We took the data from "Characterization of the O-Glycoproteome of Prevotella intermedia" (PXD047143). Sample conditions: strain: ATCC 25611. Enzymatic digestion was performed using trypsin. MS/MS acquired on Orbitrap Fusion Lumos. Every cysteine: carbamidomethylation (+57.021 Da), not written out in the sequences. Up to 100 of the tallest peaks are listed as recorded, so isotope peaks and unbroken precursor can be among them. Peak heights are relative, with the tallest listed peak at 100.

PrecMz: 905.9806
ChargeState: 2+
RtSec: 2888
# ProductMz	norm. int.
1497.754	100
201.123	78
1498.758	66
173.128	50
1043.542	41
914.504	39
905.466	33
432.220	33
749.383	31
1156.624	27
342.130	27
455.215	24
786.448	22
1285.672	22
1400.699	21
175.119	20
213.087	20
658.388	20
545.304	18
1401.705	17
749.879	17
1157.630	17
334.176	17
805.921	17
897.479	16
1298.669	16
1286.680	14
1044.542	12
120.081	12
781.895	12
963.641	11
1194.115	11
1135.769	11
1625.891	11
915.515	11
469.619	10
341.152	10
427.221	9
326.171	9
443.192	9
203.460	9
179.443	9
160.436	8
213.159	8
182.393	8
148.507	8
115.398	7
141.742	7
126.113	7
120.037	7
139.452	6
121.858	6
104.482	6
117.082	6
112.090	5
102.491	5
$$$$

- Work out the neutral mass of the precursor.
  1809.947 Da, obtained as 2 × (m/z − 1.00728).

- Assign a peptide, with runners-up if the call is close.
  1. TVLPDELQ[Deamidated]QQLIQER	99%

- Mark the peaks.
  1497.754 -> y(12), 201.123 -> b(2), 1498.758 -> y(12) iso1, 173.128 -> a(2), 1043.542 -> y(8), 914.504 -> y(7), 432.220 -> y(3), 749.383 -> y(12) 2+, 1156.624 -> y(9), 342.130 -> PDE internal, 455.215 -> LPDE internal, 786.448 -> y(6), 1285.672 -> y(10), 1400.699 -> y(11), 175.119 -> y(1), 213.087 -> PD internal, 658.388 -> y(5), 545.304 -> y(4), 1401.705 -> y(11) iso1, 749.879 -> y(12) 2+ iso1, 1157.630 -> y(9) iso1, 805.921 -> y(13) 2+, 1286.680 -> y(10) iso1, 1044.542 -> y(8) iso1, 915.515 -> y(7) iso1, 326.171 -> LPD internal, 213.159 -> VL internal

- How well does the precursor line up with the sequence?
  m/z calculated: 905.9809. Resulting error: -0.3 ppm.

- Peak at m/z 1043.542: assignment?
  m/z 1043.542: y(8), the last 8 residues (QQQLIQER), charge 1+.